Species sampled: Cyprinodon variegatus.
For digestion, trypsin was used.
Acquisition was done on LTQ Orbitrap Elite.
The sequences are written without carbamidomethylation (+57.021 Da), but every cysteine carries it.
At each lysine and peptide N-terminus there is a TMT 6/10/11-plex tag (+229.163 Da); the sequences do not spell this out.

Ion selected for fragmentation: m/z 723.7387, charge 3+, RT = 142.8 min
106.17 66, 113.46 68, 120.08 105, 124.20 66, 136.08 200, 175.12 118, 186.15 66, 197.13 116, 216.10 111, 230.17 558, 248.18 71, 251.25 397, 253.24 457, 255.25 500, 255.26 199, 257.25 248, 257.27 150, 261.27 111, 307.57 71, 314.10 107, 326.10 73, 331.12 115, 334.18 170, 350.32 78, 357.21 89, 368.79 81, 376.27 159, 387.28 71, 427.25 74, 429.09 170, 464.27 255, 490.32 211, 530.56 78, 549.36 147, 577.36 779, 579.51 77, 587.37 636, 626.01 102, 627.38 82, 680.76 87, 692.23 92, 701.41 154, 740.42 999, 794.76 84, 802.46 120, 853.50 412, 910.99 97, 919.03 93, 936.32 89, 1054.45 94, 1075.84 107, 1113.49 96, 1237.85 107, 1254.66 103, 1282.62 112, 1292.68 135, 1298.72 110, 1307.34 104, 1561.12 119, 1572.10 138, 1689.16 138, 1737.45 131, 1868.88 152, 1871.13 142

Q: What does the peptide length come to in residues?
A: It has 15 residues.

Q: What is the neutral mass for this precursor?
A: 2168.194 Da, the result of (m/z minus 1.00728) times 3.

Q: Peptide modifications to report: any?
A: No, none to report.

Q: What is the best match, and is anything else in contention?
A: SFIYLSQDALTNPNK 99%

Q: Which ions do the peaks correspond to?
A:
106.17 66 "?", 113.46 68 "?", 120.08 105 "immonium F", 124.20 66 "?", 136.08 200 "immonium Y", 175.12 118 "?", 186.15 66 "?", 197.13 116 "?", 216.10 111 "?", 230.17 558 "cleaved tag", 248.18 71 "?", 251.25 397 "?", 253.24 457 "?", 255.25 500 "?", 255.26 199 "?", 257.25 248 "?", 257.27 150 "?", 261.27 111 "?", 307.57 71 "?", 314.10 107 "?", 326.10 73 "?", 331.12 115 "internal-SQD", 334.18 170 "?", 350.32 78 "?", 357.21 89 "?", 368.79 81 "?", 376.27 159 "y1", 387.28 71 "?", 427.25 74 "?", 429.09 170 "?", 464.27 255 "b2", 490.32 211 "y2", 530.56 78 "?", 549.36 147 "a3", 577.36 779 "b3", 579.51 77 "?", 587.37 636 "y3", 626.01 102 "?", 627.38 82 "?", 680.76 87 "?", 692.23 92 "?", 701.41 154 "y4", 740.42 999 "b4", 794.76 84 "?", 802.46 120 "y5", 853.50 412 "b5", 910.99 97 "?", 919.03 93 "?", 936.32 89 "?", 1054.45 94 "?", 1075.84 107 "?", 1113.49 96 "?", 1237.85 107 "?", 1254.66 103 "b9", 1282.62 112 "?", 1292.68 135 "?", 1298.72 110 "?", 1307.34 104 "?", 1561.12 119 "?", 1572.10 138 "?", 1689.16 138 "?", 1737.45 131 "?", 1868.88 152 "?", 1871.13 142 "?"

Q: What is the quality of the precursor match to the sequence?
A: That is an error of +2.7 ppm, since the calculated m/z is 723.7367.